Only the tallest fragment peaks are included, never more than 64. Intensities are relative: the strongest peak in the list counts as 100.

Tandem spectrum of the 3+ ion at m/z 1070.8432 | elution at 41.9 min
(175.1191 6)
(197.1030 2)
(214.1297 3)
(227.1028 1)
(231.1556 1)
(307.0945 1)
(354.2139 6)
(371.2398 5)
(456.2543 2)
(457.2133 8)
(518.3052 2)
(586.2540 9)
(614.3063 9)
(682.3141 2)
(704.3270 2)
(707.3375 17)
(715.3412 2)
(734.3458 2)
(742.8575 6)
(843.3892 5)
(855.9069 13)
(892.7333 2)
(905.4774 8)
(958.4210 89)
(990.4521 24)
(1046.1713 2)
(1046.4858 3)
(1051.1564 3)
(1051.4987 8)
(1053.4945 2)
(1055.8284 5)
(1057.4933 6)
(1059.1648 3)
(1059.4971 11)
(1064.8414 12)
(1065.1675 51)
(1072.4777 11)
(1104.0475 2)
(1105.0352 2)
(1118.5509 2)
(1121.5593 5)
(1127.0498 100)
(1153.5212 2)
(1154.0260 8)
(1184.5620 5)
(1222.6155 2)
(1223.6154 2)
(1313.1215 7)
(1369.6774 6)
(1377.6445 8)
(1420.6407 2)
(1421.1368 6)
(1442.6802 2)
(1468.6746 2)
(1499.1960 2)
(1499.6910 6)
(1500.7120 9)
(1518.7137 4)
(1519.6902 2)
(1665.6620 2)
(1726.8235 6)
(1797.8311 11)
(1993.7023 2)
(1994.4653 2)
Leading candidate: GRNEEKEDLRGEAPEMFTSESAQTFPVR [secure]
Elemental formula: C135H212N40O49S
Monoisotopic mass: 3209.5048 Da
Mass error: +0.9 ppm
Bonds covered: 16 of 27
Taxon: Homo sapiens
Peak labels: [(175.1191, "y(1)"), (197.1030, "b(2)-NH3"), (214.1297, "b(2)"), (227.1028, "internal-PE"), (354.2139, "y(3)-NH3"), (371.2398, "y(3)"), (456.2543, "internal-LRGE"), (457.2133, "b(4)"), (518.3052, "y(4)"), (586.2540, "b(5)"), (614.3063, "b(10) 2+"), (707.3375, "b(12) 2+"), (734.3458, "b(13)-NH3 2+"), (742.8575, "b(13) 2+"), (843.3892, "b(7)"), (855.9069, "b(15) 2+"), (905.4774, "y(8)"), (958.4210, "b(8)"), (1053.4945, "b(9)-H2O"), (1064.8414, "precursor-H2O 3+"), (1065.1675, "precursor-NH3 3+"), (1118.5509, "y(20)-NH3 2+"), (1121.5593, "y(10)"), (1127.0498, "y(20) 2+"), (1153.5212, "b(20) 2+"), (1184.5620, "y(21) 2+"), (1222.6155, "y(11)"), (1223.6154, "y(11) M+1"), (1313.1215, "y(23) 2+"), (1369.6774, "y(12)"), (1377.6445, "y(24) 2+"), (1420.6407, "b(25) 2+"), (1421.1368, "b(25) 2+ M+1"), (1499.1960, "y(26) 2+"), (1499.6910, "y(26) 2+ M+1"), (1500.7120, "y(13)"), (1518.7137, "b(27) 2+"), (1726.8235, "y(15)"), (1797.8311, "y(16)")]

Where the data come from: The sample comes from Homo sapiens. The proteins were cleaved with trypsin. These are HCD spectra.